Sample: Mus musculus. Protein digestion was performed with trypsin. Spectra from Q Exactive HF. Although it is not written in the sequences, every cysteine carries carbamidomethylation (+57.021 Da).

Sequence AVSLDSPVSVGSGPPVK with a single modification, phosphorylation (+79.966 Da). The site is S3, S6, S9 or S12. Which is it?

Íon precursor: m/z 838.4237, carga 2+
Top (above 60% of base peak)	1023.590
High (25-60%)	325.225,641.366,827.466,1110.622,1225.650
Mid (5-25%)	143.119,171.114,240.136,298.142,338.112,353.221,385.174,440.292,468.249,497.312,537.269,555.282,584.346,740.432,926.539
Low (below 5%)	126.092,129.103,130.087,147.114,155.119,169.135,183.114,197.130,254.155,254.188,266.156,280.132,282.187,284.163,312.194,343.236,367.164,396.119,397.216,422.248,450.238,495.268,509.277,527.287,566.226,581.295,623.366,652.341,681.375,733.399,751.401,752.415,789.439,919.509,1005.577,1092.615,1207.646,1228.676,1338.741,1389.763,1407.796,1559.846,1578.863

The fragment evidence, b(3) at 338.112, y(12) at 1110.622 and y(13) at 1225.650, agrees with S3 but not with S6. A fit to y(9) at 827.466, y(11) at 1023.590 and y(12) at 1110.622 is obtained with S3 and not with S9. S3 accounts for y(7) at 641.366, y(11) at 1023.590 and y(12) at 1110.622, which S12 cannot do. S3 carries the modification: AVS[Phospho]LDSPVSVGSGPPVK.

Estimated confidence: 0.99
Assigned peaks:
  129.103 y(1)-H2O
  130.087 y(1)-NH3
  143.119 a(2)
  147.114 y(1)
  169.135 internal PV-CO
  171.114 b(2)
  197.130 internal PV
  240.136 b(3)-H3PO4
  284.163 internal SPV
  325.225 y(3)-H2O
  338.112 b(3)
  343.236 y(3)
  353.221 b(4)-H3PO4
  396.119 internal S[Phospho]LD
  440.292 y(4)
  468.249 b(5)-H3PO4
  497.312 y(5)
  527.287 internal PVSVGS
  555.282 b(6)-H3PO4
  566.226 b(5)
  584.346 y(6)
  641.366 y(7)
  652.341 b(7)-H3PO4
  740.432 y(8)
  751.401 b(8)-H3PO4
  789.439 prec-H3PO4 2+
  827.466 y(9)
  926.539 y(10)
  1005.577 y(11)-H2O
  1023.590 y(11)
  1092.615 y(12)-H2O
  1110.622 y(12)
  1207.646 y(13)-H2O
  1225.650 y(13)
  1338.741 y(14)